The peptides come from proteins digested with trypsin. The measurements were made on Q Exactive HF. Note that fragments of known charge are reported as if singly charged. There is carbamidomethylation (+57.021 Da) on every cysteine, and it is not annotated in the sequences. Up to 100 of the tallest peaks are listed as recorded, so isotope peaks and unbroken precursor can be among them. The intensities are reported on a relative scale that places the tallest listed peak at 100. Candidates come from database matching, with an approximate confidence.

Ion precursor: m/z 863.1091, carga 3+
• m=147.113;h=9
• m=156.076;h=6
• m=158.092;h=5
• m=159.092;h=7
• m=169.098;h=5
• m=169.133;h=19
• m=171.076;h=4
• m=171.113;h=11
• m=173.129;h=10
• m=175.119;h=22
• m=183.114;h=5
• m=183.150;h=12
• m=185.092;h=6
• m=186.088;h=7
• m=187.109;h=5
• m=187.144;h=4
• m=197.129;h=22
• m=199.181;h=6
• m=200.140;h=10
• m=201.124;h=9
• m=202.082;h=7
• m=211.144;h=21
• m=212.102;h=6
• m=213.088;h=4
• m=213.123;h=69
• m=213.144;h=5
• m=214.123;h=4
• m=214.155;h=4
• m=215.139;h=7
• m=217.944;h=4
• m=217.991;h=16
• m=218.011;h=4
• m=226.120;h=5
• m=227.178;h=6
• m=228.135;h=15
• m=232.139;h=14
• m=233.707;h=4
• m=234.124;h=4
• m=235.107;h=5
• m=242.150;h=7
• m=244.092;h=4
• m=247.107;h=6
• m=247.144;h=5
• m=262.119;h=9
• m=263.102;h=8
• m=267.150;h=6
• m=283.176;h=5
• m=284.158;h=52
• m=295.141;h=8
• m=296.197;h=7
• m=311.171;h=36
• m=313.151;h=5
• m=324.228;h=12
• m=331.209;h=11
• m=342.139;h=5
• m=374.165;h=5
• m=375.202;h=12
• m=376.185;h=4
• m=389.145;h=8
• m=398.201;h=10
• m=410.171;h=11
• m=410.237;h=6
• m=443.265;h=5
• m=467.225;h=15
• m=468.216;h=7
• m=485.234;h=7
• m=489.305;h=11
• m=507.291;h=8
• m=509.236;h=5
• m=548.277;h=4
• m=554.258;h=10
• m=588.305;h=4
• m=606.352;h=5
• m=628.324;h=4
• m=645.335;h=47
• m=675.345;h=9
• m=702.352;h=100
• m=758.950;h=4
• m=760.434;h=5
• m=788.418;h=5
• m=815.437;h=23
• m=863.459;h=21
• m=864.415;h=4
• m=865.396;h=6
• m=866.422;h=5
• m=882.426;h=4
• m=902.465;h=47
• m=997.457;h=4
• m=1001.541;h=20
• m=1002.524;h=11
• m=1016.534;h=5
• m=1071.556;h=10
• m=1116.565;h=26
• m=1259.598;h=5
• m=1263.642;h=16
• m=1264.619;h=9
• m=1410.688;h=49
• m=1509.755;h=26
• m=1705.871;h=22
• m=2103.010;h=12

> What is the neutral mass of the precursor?
2586.305 Da, the result of (m/z minus 1.00728) times 3.

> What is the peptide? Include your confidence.
* (ac)-AVANSSPVNPVVFFDVSIGGQEVGR 0.99

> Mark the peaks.
158.092 (y1-NH3+) | 169.098 (internal VS-H2O) | 169.133 (internal PV-CO) | 171.113 (internal VA) | 173.129 (internal SI-CO) | 175.119 (y1+) | 183.114 (internal SI-H2O) | 185.092 (internal SP) | 186.088 (internal AN) | 187.109 (internal VS) | 197.129 (internal PV) | 201.124 (internal SI) | 202.082 (internal NS) | 212.102 (internal NP) | 213.123 (b2+) | 228.135 (internal IGG) | 232.139 (y2+) | 235.107 (internal FD-CO) | 247.144 (internal VF) | 263.102 (internal FD) | 267.150 (internal FF-CO) | 284.158 (b3+) | 295.141 (internal FF) | 296.197 (internal PVV) | 311.171 (internal PVN) | 331.209 (y3+) | 398.201 (b4+) | 410.171 (internal FFD) | 410.237 (internal VNPV) | 443.265 (internal PVVF) | 467.225 (b5-H2O+) | 468.216 (b5-NH3+) | 485.234 (b5+) | 507.291 (internal PVNPV) | 509.236 (internal VFFD) | 554.258 (b6-H2O+) | 588.305 (y5+) | 645.335 (y6+) | 702.352 (y7+) | 815.437 (y8+) | 865.396 (b9-NH3+) | 882.426 (b9+) | 902.465 (y9+) | 1001.541 (y10+) | 1116.565 (y11+) | 1263.642 (y12+) | 1410.688 (y13+) | 1509.755 (y14+) | 1705.871 (y16+)

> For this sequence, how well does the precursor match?
Theory gives m/z 863.1099; the error is then -0.9 ppm.